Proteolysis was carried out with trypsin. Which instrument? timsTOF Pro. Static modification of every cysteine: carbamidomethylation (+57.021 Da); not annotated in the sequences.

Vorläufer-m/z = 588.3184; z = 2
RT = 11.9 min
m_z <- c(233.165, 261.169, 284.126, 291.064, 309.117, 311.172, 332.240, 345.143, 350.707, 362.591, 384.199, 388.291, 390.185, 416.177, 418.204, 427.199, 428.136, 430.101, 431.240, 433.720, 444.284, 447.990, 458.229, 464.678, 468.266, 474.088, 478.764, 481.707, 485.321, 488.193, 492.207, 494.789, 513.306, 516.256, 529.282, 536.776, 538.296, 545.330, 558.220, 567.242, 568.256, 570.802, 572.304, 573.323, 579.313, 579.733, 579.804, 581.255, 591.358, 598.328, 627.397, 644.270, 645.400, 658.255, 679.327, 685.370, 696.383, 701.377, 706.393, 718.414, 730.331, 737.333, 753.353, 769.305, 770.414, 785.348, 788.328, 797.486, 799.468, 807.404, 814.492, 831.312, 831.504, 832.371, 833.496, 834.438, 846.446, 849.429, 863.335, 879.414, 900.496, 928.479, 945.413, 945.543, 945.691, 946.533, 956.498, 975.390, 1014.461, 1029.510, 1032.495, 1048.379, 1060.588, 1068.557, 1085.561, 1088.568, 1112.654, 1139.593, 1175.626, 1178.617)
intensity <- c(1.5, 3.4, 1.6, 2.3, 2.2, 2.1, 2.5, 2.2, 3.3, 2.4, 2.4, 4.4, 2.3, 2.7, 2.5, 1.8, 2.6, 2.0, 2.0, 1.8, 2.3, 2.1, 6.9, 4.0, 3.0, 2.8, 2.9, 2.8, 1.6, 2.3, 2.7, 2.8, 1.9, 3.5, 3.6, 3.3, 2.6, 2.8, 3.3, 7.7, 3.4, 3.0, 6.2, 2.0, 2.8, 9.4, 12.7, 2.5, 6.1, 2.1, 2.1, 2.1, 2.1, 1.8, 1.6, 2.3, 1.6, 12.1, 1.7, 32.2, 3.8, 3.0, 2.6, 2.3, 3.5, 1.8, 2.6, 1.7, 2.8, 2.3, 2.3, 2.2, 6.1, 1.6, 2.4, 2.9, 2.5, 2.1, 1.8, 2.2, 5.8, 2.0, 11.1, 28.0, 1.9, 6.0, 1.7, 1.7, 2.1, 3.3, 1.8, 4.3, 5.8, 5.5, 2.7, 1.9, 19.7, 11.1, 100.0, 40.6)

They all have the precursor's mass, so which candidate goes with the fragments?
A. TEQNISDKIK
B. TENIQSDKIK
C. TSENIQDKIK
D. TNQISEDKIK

Select B (TENIQSDKIK). How many b and y ions does each candidate match? 4 for A, 8 for B, 3 for C and 3 for D.

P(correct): 0.99
Annotation:
ion	m/z
b3	345.143
y6-H2O++	350.707
y3	388.291
b4	458.229
y4-H2O	485.321
y9-NH3++	529.282
y5-NH3	573.323
precursor-H2O++	579.313
precursor-NH3++	579.804
y6-NH3	701.377
y6	718.414
b7	788.328
y7	831.504
y8	945.543
b9	1029.510